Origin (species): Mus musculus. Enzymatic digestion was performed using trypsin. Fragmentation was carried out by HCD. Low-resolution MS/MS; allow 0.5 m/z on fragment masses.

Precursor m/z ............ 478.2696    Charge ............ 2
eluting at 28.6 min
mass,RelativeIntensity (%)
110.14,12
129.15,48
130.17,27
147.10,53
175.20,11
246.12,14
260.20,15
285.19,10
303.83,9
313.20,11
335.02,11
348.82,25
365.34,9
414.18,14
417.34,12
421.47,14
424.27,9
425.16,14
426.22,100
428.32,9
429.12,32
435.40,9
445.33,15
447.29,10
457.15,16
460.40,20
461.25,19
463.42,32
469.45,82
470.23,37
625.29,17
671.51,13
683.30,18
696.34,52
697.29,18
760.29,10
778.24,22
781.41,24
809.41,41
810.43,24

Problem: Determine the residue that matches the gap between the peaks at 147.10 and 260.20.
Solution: The gap amounts to 113.10; the matching residue is leucine or isoleucine (L/I) at residue mass 113.08.

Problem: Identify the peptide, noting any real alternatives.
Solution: QRPENALK
Confidence: near certain

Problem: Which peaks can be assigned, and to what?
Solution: 129.15 y1-H2O | 147.10 y1 | 260.20 y2 | 285.19 b2 | 313.20 y3-H2O or b5^2 | 348.82 b6^2 | 414.18 y7^2 | 445.33 y4 | 469.45 p-H2O^2 | 625.29 b5 | 671.51 y6 | 696.34 b6 | 697.29 b6+i | 781.41 a7 | 809.41 b7

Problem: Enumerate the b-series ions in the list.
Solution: b2, b5, b6 and b7.

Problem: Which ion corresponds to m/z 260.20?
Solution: For m/z 260.20, the assignment is y2: the last 2 residues (LK), charge 1+.